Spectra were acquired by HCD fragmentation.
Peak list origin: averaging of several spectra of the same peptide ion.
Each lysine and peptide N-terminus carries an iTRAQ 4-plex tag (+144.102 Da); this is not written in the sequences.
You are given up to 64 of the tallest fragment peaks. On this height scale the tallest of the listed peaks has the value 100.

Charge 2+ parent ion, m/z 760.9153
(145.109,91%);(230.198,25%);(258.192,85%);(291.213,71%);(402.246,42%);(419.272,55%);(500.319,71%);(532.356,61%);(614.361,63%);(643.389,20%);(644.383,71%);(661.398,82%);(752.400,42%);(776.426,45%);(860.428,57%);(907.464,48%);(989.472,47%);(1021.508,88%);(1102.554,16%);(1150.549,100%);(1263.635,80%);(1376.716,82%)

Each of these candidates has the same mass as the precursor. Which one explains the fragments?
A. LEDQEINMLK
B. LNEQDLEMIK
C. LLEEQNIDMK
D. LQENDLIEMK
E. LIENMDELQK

Option: E; peptide: LIENMDELQK. Matched b and y fragment ions: 3 for A, 3 for B, 6 for C, 3 for D and 15 for E.

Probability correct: 0.99
Fragment matches: cleaved tag = 145.109; a1 = 230.198; b1 = 258.192; y1 = 291.213; y2-NH3 = 402.246; y2 = 419.272; b3 = 500.319; y3 = 532.356; b4 = 614.361; y4-H2O = 643.389; y4 = 661.398; precursor-NH3(2+) = 752.400; y5 = 776.426; b6 = 860.428; y6 = 907.464; b7 = 989.472; y7 = 1021.508; b8 = 1102.554; y8 = 1150.549; y9 = 1263.635